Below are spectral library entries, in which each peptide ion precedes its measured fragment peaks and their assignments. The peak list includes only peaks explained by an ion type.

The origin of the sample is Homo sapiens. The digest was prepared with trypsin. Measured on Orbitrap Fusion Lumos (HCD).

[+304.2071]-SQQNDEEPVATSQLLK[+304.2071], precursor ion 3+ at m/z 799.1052
169.134 20 internal PV-CO
197.128 9 internal PV
216.098 5 internal SQ
268.166 14 internal PVA
305.215 5 tag ion
369.214 6 internal PVAT
392.247 6 b1
451.321 59 y1
520.306 11 b2
564.405 64 y2
584.305 4 internal PVATSQ
648.363 15 b3
677.489 28 y3
762.408 12 b4
788.522 4 y4-NH3
805.548 10 y4
877.435 19 b5
892.580 12 y5
993.627 12 y6
1006.477 23 b6
1064.664 9 y7
1107.524 10 a7
1117.508 5 b7-H2O
1118.497 5 b7-NH3
1135.519 100 b7
1260.785 6 y9
1331.641 14 b9
1402.678 8 b10
Assignment confidence: high

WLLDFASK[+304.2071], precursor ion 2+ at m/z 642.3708
120.081 13 F immonium
159.092 23 W immonium
229.118 6 internal LD
272.176 100 a2
300.171 33 b2
305.214 6 tag ion
334.140 5 internal DFA
342.203 8 internal LLD
376.187 7 internal LDF
413.255 3 b3
451.320 33 y1
528.282 5 b4
538.353 67 y2
591.378 2 y3-H2O
609.390 54 y3
756.458 34 y4
871.485 37 y5
966.556 3 y6-H2O
984.569 32 y6
1097.654 3 y7
Assignment confidence: high

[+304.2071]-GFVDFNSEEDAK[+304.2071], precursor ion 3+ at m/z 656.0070
120.081 42 F immonium
189.087 7 internal SE-CO
199.071 6 internal SE-H2O
217.081 6 internal SE
262.118 8 internal FN
305.214 9 tag ion
362.236 7 b1
451.320 61 y1
481.310 5 a2
509.305 37 b2
522.357 36 y2
580.377 4 a3
608.373 33 b3
637.385 36 y3
723.400 100 b4
748.416 7 y4-H2O
766.427 25 y4
842.474 5 a5
870.469 30 b5
895.470 6 y5
956.518 3 a6
982.503 6 y6
984.512 16 b6
1053.532 5 b7-H2O
Assignment confidence: high

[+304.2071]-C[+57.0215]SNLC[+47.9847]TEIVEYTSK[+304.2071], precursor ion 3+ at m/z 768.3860
136.076 24 Y immonium
201.123 11 internal VE-CO
229.118 15 internal VE
265.118 14 internal YT
305.214 13 tag ion
451.320 81 y1
465.245 48 b1
538.352 100 y2
552.278 16 b2
639.400 91 y3
666.320 49 b3
751.410 10 a4
779.405 92 b4
784.453 9 y4-H2O
802.463 59 y4
913.495 12 y5-H2O
930.398 20 b5
931.508 28 y5
1013.435 23 b6-H2O
1030.575 17 y6
1031.446 14 b6
1142.478 31 b7-H2O
1160.489 15 b7
Assignment confidence: fairly high